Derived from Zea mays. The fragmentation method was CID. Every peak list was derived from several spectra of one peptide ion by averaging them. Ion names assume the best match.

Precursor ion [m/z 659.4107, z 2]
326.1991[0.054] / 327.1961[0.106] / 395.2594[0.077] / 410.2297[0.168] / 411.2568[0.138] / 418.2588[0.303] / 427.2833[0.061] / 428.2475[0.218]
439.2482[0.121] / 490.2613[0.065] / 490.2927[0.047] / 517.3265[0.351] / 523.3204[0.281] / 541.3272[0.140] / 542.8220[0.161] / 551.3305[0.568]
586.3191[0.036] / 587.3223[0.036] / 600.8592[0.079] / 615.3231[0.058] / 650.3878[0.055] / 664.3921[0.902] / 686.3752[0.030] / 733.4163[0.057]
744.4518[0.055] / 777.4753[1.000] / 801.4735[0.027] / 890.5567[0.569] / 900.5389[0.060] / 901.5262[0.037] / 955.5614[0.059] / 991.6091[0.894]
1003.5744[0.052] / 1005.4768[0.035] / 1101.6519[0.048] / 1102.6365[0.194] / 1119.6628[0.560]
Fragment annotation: y7 = 777.4753; y6 = 664.3921; y9 = 991.6091; y8 = 890.5567; y10-H2O++ = 551.3305; y10 = 1119.6628; y5 = 517.3265; y4 = 418.2588; b5-H2O = 523.3204; b4 = 428.2475; y10-NH3 = 1102.6365; b4-H2O = 410.2297; b5 = 541.3272; b3 = 327.1961; y11-H2O++ = 600.8592; b8 = 900.5389; precursor-H2O++ = 650.3878; y10-H2O = 1101.6519; b7 = 801.4735
Possible sequences: {"VVQTLLFVTGIK": "99%"}
Modified residues: none
Elemental formula: C63H108N14O16
Monoisotopic mass: 1316.8068 Da
Backbone bonds with an ion: 7 of 11